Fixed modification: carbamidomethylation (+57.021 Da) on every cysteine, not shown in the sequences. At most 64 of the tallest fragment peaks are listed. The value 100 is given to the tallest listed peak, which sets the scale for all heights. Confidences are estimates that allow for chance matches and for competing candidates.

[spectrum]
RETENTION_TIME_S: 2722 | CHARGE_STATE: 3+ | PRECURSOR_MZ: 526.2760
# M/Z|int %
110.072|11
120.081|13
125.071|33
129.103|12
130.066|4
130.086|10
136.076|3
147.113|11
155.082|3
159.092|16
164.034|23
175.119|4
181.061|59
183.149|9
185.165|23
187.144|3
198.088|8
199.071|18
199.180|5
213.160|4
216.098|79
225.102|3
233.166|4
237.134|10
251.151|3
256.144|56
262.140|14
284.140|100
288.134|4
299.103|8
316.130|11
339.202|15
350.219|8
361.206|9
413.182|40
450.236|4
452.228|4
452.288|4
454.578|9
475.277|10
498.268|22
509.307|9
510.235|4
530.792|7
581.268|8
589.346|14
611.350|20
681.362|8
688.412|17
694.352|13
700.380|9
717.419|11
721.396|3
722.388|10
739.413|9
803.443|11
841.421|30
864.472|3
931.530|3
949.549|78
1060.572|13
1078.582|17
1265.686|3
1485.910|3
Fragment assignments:
ion	m/z
y(1)	147.113
y(2)	262.140
y(3)	361.206
y(4)	498.268
y(5)	611.350
y(6)	739.413
y(8)	949.549
y(8)^2+	475.277
y(9)	1078.582
y(11)^2+	681.362
y(11)^3+	454.578
b(2)	216.098
y(1)-18	129.103
y(1)-17	130.086
y(6)-18	721.396
y(6)-17	722.388
y(8)-18	931.530
y(9)-18	1060.572
y(9)-18^2+	530.792
b(2)-18	198.088
b(2)-17	199.071
PLQ internal	339.202
LHV internal	350.219
PWE internal	413.182
PLQL internal	452.288
PWEP internal	510.235
PLQLH internal	589.346
PLQLHV internal	688.412
imm. H	110.072
imm. W	159.092
Proposed sequence: SQPWEPLQLHVDK, probability 0.99
Modifications: none; Error: +1.0 ppm; Cleavages seen: 9 of 12; Source protein: Erythropoietin (EPO, P01588); Neutral mass: 1575.806 Da; Order not shown by the fragments: S1-Q2, P3-W4, P6-L7

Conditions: Organism of origin: Homo sapiens. Peptide fragmentation: HCD.